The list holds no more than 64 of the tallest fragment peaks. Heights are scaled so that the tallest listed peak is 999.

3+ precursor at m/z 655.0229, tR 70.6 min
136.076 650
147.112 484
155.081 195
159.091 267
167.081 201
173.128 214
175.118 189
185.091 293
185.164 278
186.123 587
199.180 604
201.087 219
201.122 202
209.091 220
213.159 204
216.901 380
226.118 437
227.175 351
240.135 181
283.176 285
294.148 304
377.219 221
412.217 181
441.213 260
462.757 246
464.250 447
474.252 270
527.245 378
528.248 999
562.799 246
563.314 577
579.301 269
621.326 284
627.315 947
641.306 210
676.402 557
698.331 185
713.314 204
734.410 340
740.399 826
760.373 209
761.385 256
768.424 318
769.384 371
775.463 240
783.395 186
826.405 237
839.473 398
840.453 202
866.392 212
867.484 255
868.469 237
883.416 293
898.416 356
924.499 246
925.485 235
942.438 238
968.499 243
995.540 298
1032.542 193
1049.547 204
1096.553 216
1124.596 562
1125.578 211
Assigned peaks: y1 = 147.112, y2 = 294.148, y3 = 441.213, y4 = 528.248, y5 = 627.315, y6 = 740.399, y7 = 839.473, y8 = 968.499, y10 = 1096.553, y16^2 = 840.453, y18^2 = 925.485, b2 = 227.175, b8 = 768.424, b9 = 867.484, b10 = 924.499, b10^2 = 462.757, b11 = 995.540, b12 = 1124.596, b12^2 = 562.799, y3-CH4SO = 377.219, y4-CH4SO = 464.250, y5-CH4SO = 563.314, y6-CH4SO = 676.402, a2 = 199.180, int(GKP) = 283.176
Top hit: LLGKPDSGVGAEVLVSFM(+15.99)K
Est. probability: 99%
Molecular formula: C88H147N21O27S | Calculated monoisotopic mass: 1962.0496 Da | Precursor mass error: -1.4 ppm | Share of listed intensity explained: 50% | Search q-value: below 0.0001 | From protein: Calcineurin-binding protein cabin-1 (Cabin1, G3X8Q1) | Protein's organism: Mus musculus | Precursor neutral mass: 1962.047 Da

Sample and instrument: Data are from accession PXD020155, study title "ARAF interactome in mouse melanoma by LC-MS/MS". Sampled organism(s): Mus musculus. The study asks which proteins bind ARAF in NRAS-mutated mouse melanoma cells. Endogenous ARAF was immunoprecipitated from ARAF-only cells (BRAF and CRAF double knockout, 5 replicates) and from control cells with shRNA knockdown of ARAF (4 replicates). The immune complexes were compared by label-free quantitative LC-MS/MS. Sample details: strain: NRAS-mutated mouse melanoma cells; material: cultured melanoma cells; medium: HAM F-12 with 10% fetal bovine serum; extract: anti-ARAF immunoprecipitation, on-bead tryptic digest. Digestion protease: trypsin. Peptides were fragmented with HCD and the spectra were recorded on Q Exactive HF-X.